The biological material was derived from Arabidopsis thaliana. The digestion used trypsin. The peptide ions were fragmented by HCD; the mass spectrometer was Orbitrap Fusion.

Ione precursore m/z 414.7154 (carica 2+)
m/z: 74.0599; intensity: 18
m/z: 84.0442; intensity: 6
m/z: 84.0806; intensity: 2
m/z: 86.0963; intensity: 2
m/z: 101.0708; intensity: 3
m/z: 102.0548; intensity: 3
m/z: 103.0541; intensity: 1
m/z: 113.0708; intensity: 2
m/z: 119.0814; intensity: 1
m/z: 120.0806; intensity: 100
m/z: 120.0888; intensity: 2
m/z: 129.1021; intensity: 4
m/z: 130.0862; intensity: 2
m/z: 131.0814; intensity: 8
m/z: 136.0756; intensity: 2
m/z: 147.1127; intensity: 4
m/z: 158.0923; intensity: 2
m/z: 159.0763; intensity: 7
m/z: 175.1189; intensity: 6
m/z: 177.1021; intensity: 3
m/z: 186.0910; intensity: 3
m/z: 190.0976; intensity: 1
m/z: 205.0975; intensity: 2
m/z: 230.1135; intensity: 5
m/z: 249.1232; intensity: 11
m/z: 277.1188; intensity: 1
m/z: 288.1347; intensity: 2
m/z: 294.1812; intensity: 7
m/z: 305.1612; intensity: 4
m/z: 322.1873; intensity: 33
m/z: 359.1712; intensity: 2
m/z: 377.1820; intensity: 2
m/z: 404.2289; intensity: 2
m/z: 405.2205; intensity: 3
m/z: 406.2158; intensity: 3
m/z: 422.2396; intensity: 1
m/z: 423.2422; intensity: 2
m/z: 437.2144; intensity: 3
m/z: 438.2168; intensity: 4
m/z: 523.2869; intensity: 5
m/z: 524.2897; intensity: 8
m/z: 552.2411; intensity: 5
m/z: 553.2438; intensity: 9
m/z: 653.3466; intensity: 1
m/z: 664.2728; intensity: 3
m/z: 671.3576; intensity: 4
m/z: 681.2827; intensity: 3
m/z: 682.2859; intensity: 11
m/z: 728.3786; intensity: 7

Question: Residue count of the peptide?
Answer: Its length is 7 residues.

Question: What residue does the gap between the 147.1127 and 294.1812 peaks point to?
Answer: The interval measures 147.0685 and matches phenylalanine (F), residue mass 147.0684.

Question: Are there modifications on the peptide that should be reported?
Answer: Nope.

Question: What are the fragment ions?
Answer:
y1 +K: 147.1127
y2 +F: 294.1812
y3 +Q: 422.2396
y4 +T: 523.2869
b2 +TG: 159.0763
y1-H2O: 129.1021
y1-NH3: 130.0862
y3-H2O: 404.2289
b3-H2O: 288.1347
a1: 74.0599
a2: 131.0814
GF-CO internal: 177.1021
GF internal: 205.0975
TQ internal: 230.1135
FT internal: 249.1232
FTQ-H2O internal: 359.1712
FTQ internal: 377.1820
imm Q-NH3: 84.0442
imm K-NH3: 84.0806
imm Q: 101.0708
imm F: 120.0806

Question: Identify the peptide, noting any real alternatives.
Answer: TGFTQFK (99%)

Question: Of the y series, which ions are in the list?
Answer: y1, y2, y3 and y4.

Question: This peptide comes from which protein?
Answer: Beta carbonic anhydrase 4 (BCA4, Q94CE4), residues 76 to 82; the same sequence is also encoded elsewhere (other genes: 3).

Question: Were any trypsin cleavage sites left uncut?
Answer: No, none.

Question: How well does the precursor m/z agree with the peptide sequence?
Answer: The computed m/z is 414.7162; the error is therefore -1.8 ppm.